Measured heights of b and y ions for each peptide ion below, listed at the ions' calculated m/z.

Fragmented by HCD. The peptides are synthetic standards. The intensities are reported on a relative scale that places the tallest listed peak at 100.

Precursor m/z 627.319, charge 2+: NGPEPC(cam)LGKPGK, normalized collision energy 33
147.11 6 y1
172.07 7 b2
204.13 9 y2
269.12 19 b3
301.19 76 y3
380.21 1 y7 2+
398.17 14 b4
428.74 66 y8 2+
486.30 19 y5
541.79 25 y10 2+
570.30 22 y11 2+
599.39 11 y6
655.25 1 b6
759.42 8 y7
768.33 2 b7
856.47 100 y8
953.45 3 b9
985.51 5 y9
1082.57 6 y10

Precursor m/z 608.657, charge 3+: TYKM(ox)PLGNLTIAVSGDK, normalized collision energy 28
147.11 9 y1
262.14 3 y2
265.12 16 b2
319.16 14 y3
345.20 6 y7 2+
375.70 3 b6 2+
393.21 8 b3
395.72 3 y8 2+
404.21 2 b7 2+
406.19 34 y4
461.23 14 b8 2+
505.26 38 y5
517.77 19 b9 2+
540.25 14 b4
568.29 14 b10 2+
576.30 100 y6
637.30 5 b5
642.86 6 y13 2+
689.38 86 y7
716.38 5 y14 2+
750.39 9 b6
753.41 3 b14 2+
780.43 27 y15 2+
790.43 95 y8
807.41 6 b7
861.96 5 y16 2+
903.51 12 y9
921.45 19 b8
1017.56 5 y10
1034.53 5 b9
1074.58 17 y11
1135.58 5 b10
1284.72 6 y13

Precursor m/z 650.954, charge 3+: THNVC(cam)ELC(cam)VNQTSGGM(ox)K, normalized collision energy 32
147.11 5 y1
239.11 39 b2
294.15 10 y2
306.63 3 b5 2+
351.17 10 y3
353.16 26 b3
371.15 22 b6 2+
408.19 24 y4
419.69 4 y8 2+
427.69 17 b7 2+
452.23 48 b4
495.22 42 y5
507.71 10 b8 2+
549.24 3 y10 2+
596.27 58 y6
612.26 29 b5
614.27 3 b10 2+
678.30 4 b11 2+
724.33 20 y7
741.30 100 b6
838.37 67 y8
854.38 72 b7
925.40 3 y16 2+
937.44 22 y9
1014.41 41 b8
1097.47 15 y10
1113.48 11 b9
1210.56 2 y11
1227.52 3 b10

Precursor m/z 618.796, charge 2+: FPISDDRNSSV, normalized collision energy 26
118.09 1 y1
205.12 3 y2
245.13 24 b2
358.21 9 b3
445.24 3 b4
496.74 4 y9 2+
516.74 3 b9 2+
545.26 100 y10 2+
560.26 11 b10 2+
562.29 4 y5
675.30 2 b6
677.32 10 y6
792.35 10 y7
879.38 74 y8
945.44 1 b8
992.46 51 y9
1032.47 2 b9
1089.52 11 y10
1119.51 1 b10

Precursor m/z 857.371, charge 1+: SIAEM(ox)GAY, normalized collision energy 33
182.08 36 y1
201.12 92 b2
253.12 24 y2
272.16 85 b3
310.14 20 y3
401.20 100 b4
457.18 78 y4
548.24 13 b5
586.22 15 y5
605.26 16 b6
657.25 17 y6
676.30 14 b7

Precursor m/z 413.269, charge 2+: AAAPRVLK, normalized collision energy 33
143.08 68 b2
147.11 62 y1
214.12 8 b3
260.20 10 y2
306.71 23 y5 2+
311.17 4 b4
340.22 7 b7 2+
342.23 20 y6 2+
377.75 11 y7 2+
467.27 8 b5
515.37 4 y4
566.34 10 b6
612.42 100 y5
683.46 63 y6
754.49 31 y7

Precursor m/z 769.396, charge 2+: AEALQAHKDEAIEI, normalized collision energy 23
201.09 5 b2
261.14 10 y2
272.12 13 b3
374.23 4 y3
385.21 5 b4
513.27 4 b5
547.27 4 b10 2+
582.79 25 b11 2+
584.30 4 b6
633.84 4 y11 2+
639.33 80 b12 2+
669.36 15 y12 2+
703.85 100 b13 2+
721.36 5 b7
817.43 4 y7
954.49 6 y8
964.48 4 b9
1025.53 7 y9
1093.53 3 b10
1153.58 5 y10
1164.56 10 b11
1277.65 16 b12

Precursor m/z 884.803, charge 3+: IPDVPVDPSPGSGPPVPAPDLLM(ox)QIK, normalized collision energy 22
147.11 2 y1
326.17 2 b3
425.24 22 b4
487.27 24 y8 2+
571.32 90 y10 2+
621.36 15 b6
717.90 61 y13 2+
736.39 27 b7
746.42 12 y14 2+
866.97 20 y17 2+
876.49 5 y7
920.47 22 b9
959.01 5 y19 2+
973.54 20 y8
1016.52 2 y20 2+
1044.58 2 y9
1074.55 2 b11
1114.59 5 y22 2+
1141.63 100 y10
1161.58 10 b12
1218.60 32 b13
1240.70 2 y11
1337.75 12 y12
1511.77 24 b16

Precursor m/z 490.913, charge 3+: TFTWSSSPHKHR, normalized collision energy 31
175.12 20 y1
249.12 35 b2
289.17 5 y4 2+
312.18 17 y2
337.70 12 y5 2+
350.17 6 b3
381.21 5 y6 2+
424.73 11 y7 2+
440.27 12 y3
468.24 66 y8 2+
561.28 54 y9 2+
577.33 5 y4
611.81 100 y10 2+
674.38 26 y5
685.34 8 y11 2+
761.42 8 y6
848.45 13 y7
935.48 38 y8

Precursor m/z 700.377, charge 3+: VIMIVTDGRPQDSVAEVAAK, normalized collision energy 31
147.11 20 y1
213.16 98 b2
218.15 21 y2
289.19 23 y3
344.20 52 b3
388.26 13 y4
457.28 11 b4
517.30 3 y5
556.35 2 b5
557.79 3 y11 2+
588.34 5 y6
635.84 2 y12 2+
664.35 45 y13 2+
721.87 19 y14 2+
772.39 70 y15 2+
774.44 10 y8
821.92 100 y16 2+
878.47 46 y17 2+
889.46 2 y9
943.99 69 y18 2+
1000.53 4 y19 2+
1114.57 7 y11
1543.77 1 y15

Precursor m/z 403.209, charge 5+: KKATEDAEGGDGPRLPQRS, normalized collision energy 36
106.05 2 y1
129.10 11 b2 2+
244.13 6 y4 2+
257.20 2 b2
262.15 6 y2
285.17 5 y7 3+
304.18 4 y8 3+
328.23 2 b3
337.18 10 b6 2+
372.70 18 b7 2+
378.73 5 y6 2+
390.21 10 y3
427.25 41 y7 2+
429.28 2 b4
437.22 6 b8 2+
455.76 100 y8 2+
465.73 5 b9 2+
487.26 25 y4
494.24 2 b10 2+
509.26 1 b15 3+
513.28 21 y9 2+
541.79 10 y10 2+
558.32 6 b5
570.30 23 y11 2+
600.35 6 y5
673.35 6 b6
744.39 4 b7

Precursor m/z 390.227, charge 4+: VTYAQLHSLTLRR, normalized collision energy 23
175.12 4 y1
201.12 18 b2
373.24 7 y6 2+
375.23 5 y9 3+
398.91 29 y10 3+
441.77 22 y7 2+
453.26 100 y11 3+
486.94 47 y12 3+
498.31 24 y8 2+
562.34 37 y9 2+
597.86 81 y10 2+
679.39 7 y11 2+